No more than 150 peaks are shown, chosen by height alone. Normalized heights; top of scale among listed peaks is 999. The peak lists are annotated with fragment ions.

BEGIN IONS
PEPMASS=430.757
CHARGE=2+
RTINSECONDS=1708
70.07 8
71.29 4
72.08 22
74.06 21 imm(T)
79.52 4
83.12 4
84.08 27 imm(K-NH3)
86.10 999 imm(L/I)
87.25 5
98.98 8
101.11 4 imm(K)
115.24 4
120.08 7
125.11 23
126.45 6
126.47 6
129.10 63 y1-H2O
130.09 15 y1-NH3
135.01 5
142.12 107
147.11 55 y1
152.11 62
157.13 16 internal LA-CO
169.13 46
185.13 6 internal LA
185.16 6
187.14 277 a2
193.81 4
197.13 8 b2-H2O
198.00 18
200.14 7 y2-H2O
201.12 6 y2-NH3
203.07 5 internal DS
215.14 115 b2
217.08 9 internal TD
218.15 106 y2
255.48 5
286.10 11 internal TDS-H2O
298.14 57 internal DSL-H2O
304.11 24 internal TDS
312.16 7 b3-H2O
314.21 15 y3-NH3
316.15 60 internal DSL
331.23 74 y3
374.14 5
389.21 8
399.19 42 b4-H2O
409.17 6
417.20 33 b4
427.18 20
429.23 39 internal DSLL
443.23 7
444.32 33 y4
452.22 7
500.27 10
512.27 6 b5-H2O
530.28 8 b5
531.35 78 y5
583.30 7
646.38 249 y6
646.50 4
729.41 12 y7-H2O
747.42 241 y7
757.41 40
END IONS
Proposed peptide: LTDSLLAK [very high, 99%]
Chemical formula: C38H69N9O13
Theoretical neutral mass: 859.5015 Da
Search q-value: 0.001
Neutral mass: 859.499 Da
Cleavage: one end was not made by the enzyme
Residues the ladder does not order: none

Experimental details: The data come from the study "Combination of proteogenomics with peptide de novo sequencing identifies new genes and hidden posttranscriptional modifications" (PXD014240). Sampled organism(s): Sordaria macrospora. Conditions of this sample: strain: R19027 (wild type); genotype: wild type; genome: PRJNA391581; material: mycelium; time: 7 days; medium: BMM liquid medium; method: trypsin digestion, pH 8. The digest was prepared with trypsin.